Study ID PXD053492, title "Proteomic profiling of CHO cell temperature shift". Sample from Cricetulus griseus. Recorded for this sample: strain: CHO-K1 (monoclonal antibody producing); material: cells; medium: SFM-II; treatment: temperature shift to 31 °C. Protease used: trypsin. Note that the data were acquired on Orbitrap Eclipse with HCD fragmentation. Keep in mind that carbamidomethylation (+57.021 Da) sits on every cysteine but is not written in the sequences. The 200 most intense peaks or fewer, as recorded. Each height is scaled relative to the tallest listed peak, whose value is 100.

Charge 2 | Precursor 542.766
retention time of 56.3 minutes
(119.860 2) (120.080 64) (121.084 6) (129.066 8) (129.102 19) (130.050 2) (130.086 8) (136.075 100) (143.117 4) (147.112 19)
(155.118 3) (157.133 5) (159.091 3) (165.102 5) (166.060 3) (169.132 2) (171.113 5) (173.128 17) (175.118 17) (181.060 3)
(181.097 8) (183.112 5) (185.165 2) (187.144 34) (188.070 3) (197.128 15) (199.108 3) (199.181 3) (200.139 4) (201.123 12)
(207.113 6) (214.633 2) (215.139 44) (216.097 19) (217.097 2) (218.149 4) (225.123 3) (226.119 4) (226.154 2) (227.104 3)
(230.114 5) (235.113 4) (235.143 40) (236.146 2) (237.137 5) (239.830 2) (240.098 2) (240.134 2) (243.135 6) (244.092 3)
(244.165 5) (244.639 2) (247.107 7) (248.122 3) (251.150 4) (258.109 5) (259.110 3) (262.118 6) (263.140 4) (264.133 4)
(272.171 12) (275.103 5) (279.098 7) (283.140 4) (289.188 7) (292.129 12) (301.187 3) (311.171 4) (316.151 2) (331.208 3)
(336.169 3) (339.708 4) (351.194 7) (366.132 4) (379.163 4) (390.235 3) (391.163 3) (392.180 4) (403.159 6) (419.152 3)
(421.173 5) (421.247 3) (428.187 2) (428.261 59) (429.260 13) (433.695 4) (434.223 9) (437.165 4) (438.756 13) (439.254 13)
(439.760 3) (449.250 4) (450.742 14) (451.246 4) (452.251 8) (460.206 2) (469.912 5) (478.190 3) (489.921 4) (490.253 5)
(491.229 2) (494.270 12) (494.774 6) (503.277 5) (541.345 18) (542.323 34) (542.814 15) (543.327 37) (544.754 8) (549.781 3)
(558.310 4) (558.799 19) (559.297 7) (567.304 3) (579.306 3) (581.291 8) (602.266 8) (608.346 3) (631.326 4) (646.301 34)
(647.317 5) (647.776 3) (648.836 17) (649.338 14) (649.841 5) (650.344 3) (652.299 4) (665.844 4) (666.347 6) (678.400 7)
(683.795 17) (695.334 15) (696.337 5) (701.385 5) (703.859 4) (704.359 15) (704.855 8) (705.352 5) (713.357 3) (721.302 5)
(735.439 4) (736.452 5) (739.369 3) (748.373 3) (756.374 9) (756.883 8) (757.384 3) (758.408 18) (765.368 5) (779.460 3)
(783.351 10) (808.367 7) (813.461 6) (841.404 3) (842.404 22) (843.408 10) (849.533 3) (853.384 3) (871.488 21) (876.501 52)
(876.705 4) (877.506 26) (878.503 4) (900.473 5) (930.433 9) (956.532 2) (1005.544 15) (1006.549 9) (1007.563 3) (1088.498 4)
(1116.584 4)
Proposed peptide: EIFNEYAAK, 98%
Mods: none
Share of listed intensity explained: 24%
From protein: RNA-splicing ligase RtcB homolog (Rtcb, A0A061IPK2)
Species: Cricetulus griseus
Neutral mass: 1083.517 Da
Stretches of unproven order: E1-I2
Ion assignments: {"120.080": "Imm-F", "121.084": "Imm-F isotope", "129.102": "y1-H2O", "130.086": "y1-NH3", "136.075": "Imm-Y", "147.112": "y1", "200.139": "y2-H2O", "201.123": "y2-NH3", "215.139": "a2", "218.149": "y2", "225.123": "b2-H2O", "243.135": "b2", "289.188": "y3", "391.163": "FNE internal", "452.251": "y4", "478.190": "NEYA internal", "581.291": "y5", "695.334": "y6", "696.337": "y6 isotope", "842.404": "y7", "843.408": "y7 isotope"}